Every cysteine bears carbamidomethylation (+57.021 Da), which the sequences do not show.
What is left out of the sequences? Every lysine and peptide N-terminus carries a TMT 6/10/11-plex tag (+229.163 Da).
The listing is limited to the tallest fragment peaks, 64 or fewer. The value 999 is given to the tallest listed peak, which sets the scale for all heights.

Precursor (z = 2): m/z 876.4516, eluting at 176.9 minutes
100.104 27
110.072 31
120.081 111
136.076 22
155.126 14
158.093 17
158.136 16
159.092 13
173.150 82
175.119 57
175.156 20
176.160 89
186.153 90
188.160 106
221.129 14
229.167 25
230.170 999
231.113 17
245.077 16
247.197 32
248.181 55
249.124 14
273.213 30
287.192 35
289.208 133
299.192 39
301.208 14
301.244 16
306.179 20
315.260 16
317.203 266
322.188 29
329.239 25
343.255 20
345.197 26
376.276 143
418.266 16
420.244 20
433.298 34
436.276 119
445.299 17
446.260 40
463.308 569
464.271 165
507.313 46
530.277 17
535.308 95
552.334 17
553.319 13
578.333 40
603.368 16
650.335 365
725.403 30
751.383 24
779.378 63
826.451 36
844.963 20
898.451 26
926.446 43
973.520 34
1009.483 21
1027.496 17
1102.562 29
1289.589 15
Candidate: SFADEFTFDSK
Match confidence: secure
Other possibilities: n/a
PTMs: only the fixed ones
Elemental formula: C75[13C]8H120N14[15N]2O25
Precursor error: +3.8 ppm
Intensity explained: 76%
Cleavages seen: 10 of 10
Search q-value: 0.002
Organism: Emiliania huxleyi
Order taken from the database: none
Explained peaks: imm. F (120.081) | internal-FT-CO (221.129) | tag ion (230.170) | internal-FT-H2O (231.113) | internal-DE (245.077) | internal-FT (249.124) | a1 (289.208) | b1 (317.203) | y1 (376.276) | a2 (436.276) | y2-H2O (445.299) | b2-H2O (446.260) | y2 (463.308) | b2 (464.271) | a3 (507.313) | b3 (535.308) | y3 (578.333) | b4 (650.335) | y4 (725.403) | a5 (751.383) | b5 (779.378) | y5 (826.451) | a6 (898.451) | b6 (926.446) | y6 (973.520) | b7-H2O (1009.483) | b7 (1027.496) | y7 (1102.562) | b9 (1289.589)

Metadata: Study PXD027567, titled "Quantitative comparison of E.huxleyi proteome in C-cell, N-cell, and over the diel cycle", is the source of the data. Species: Emiliania huxleyi. The peptides come from proteins digested with trypsin. Instrument: Q Exactive HF; fragmentation: HCD.